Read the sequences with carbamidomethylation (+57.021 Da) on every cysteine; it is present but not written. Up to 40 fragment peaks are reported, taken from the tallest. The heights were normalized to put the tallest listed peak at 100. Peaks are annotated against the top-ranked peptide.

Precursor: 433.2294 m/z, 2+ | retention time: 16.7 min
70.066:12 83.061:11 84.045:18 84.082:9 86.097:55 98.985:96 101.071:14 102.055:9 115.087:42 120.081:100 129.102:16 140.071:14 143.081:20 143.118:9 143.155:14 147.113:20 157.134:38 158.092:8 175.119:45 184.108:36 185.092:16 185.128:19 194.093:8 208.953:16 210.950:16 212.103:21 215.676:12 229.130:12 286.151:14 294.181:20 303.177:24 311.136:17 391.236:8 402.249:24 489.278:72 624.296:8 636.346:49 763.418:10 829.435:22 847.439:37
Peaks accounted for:
* 84.045 = imm Q-NH3
* 101.071 = a1
* 120.081 = imm F
* 158.092 = y1-NH3
* 175.119 = y1
* 212.103 = b2-H2O
* 286.151 = y2-NH3
* 303.177 = y2
* 402.249 = y3
* 489.278 = y4
* 636.346 = y5
Assignment: QTFSVQR
Conf.: confident, 99%
Modified residues: none | Formula: C37H60N12O12 | Monoisotopic mass: 864.4454 Da | Error: -1.3 ppm | Bonds covered: 5 of 6 | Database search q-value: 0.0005 | Observed mass: 864.444 Da | Residues whose order the peaks leave open: Q1-T2

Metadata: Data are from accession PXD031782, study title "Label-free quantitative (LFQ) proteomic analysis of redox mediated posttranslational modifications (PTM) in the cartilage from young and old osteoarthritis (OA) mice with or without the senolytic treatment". Sampled organism(s): Mus musculus. Digestion enzyme: trypsin. The mass spectrometer used for acquisition was Q Exactive HF.